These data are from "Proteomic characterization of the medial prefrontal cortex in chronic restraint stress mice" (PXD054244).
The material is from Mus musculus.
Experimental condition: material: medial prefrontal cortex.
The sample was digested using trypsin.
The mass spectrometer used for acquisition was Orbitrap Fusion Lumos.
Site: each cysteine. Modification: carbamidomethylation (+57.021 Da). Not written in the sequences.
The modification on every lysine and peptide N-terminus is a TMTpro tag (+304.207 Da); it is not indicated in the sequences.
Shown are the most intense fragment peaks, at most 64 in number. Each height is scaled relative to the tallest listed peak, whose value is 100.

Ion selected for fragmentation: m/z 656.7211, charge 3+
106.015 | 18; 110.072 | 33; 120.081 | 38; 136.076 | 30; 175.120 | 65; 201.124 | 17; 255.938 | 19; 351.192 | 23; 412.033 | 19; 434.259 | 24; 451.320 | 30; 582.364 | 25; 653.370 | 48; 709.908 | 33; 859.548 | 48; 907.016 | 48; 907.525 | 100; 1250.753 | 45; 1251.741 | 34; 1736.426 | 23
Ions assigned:
y1 175.12
b8++ 653.37
y7 859.55
y10 1250.75
immonium F 120.08
b9++ 709.91
immonium Y 136.08
b1 434.26
Proposed peptides:
#1 EQRPFFPVLYVIR (confidence 99%)
Error: +4.9 ppm | Explained intensity: 46% | Bond coverage: 6 of 12 | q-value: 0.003 | From protein: Protein transport protein Sec24A (Sec24a, Q3U2P1) | Protein positions: 1041-1053 | Neutral mass: 1967.141 Da | Order taken from the database: Q2-R3, P4-F6, P7-V8, Y10-I12